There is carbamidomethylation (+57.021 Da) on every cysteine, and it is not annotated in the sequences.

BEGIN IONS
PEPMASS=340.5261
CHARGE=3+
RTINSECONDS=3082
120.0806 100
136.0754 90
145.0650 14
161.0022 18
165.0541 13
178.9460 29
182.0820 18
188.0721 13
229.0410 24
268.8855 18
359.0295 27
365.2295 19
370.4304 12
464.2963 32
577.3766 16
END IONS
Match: KVHVIFNY
Chance of being right: 0.98
Molecular formula: C50H74N12O11
Bonds covered: 4 of 7
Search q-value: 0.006
Source protein: Calreticulin (CALR, P27797)
Residues: 143-150
Species: Homo sapiens
Order not fixed by the main ion series: K1-H3, F6-N7
Annotation:
m/z 182.0820: y1
m/z 365.2295: b3
m/z 464.2963: b4
m/z 577.3766: b5
m/z 120.0806: Imm-F
m/z 136.0754: Imm-Y

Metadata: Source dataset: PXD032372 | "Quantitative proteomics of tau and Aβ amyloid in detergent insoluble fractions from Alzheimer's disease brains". Sample source (organism): Homo sapiens. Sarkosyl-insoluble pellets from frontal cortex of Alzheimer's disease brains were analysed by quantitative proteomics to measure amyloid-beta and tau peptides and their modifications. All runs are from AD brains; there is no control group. Sample conditions: material: frontal cortex; clinical group: Alzheimer's disease. Protease used: Lys-N. Tandem mass spectra were obtained on Orbitrap Eclipse by means of HCD fragmentation.